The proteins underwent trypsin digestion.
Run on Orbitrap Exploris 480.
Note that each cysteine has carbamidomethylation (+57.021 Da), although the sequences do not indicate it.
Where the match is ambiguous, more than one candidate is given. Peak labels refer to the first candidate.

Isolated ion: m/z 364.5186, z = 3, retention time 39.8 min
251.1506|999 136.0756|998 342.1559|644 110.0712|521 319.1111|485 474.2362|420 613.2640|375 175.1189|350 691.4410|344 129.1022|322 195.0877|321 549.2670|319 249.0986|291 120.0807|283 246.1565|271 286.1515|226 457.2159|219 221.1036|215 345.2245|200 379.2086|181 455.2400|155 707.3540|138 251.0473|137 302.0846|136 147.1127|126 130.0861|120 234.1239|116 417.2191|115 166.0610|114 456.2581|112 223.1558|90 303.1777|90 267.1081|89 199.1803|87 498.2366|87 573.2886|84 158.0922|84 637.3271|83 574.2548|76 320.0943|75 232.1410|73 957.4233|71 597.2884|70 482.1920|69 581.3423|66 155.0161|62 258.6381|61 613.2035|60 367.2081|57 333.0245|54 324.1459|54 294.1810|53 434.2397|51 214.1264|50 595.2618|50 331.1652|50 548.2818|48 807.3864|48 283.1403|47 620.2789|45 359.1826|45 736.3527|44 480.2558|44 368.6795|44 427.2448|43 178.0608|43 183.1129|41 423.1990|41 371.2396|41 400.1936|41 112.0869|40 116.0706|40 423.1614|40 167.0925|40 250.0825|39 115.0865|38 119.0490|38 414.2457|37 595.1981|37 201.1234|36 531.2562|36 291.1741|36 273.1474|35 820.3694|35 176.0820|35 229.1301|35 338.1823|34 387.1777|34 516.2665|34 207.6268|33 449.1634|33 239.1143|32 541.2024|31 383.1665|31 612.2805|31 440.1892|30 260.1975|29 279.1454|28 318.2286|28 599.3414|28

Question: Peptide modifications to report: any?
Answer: None to report.

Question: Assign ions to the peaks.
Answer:
mz,ion
110.0712,imm(H)
112.0869,imm(R-NH3)
120.0807,imm(F)
136.0756,imm(Y)
158.0922,y1-NH3
167.0925,a2
175.1189,y1
195.0877,b2
286.1515,y2-NH3
303.1777,y2
324.1459,b3-H2O
342.1559,b3
400.1936,y3-NH3
417.2191,y3
427.2448,a4
455.2400,b4
457.2159,y4-NH3
620.2789,y5-NH3

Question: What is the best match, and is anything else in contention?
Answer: GHFIYGNQR (0.99)

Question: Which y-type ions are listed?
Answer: y1, y2 and y3.

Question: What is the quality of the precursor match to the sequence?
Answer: That is an error of +2.9 ppm, since the calculated m/z is 364.5176.

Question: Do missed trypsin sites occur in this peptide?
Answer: Zero missed sites.